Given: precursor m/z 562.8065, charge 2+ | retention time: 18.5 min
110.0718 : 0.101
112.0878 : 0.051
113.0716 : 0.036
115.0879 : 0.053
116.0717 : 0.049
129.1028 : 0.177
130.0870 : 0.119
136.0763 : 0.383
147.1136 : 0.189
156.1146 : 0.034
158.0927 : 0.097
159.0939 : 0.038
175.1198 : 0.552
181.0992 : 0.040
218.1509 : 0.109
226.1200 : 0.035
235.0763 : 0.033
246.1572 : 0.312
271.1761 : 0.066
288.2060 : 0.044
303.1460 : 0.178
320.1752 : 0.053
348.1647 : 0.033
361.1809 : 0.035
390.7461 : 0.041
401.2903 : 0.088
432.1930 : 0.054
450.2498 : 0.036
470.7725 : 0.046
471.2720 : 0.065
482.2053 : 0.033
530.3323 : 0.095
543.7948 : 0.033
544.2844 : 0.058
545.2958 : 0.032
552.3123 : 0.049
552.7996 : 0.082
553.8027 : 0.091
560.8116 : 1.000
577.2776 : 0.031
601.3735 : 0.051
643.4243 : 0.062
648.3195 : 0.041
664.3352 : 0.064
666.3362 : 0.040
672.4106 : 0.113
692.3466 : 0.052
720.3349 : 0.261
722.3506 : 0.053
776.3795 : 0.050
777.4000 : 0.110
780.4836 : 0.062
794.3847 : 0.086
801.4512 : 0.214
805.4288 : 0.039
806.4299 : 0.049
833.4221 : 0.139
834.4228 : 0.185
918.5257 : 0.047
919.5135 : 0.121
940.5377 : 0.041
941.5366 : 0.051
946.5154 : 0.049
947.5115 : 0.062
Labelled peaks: 147.1136 y1, 218.1509 y2, 530.3323 y5, 643.4243 y6, 780.4836 y7, 390.7461 y7^2, 482.2053 b4, 666.3362 b6, 794.3847 b7, 129.1028 y1-H2O, 130.0870 y1-NH3, 577.2776 b5-H2O, 648.3195 b6-H2O, 776.3795 b7-H2O, 553.8027 prec-H2O^2, 110.0718 imm. H
Candidate: ESQHLAQIAK
Match probability: 0.99
Mods: none
Molecular formula: C48H81N15O16
Theoretical neutral mass: 1123.5986 Da
Precursor error: -0.1 ppm
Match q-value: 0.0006
Observed mass: 1123.598 Da
Specificity: one end was not made by the enzyme

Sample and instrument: Enzyme: trypsin. The data were collected using HCD fragmentation.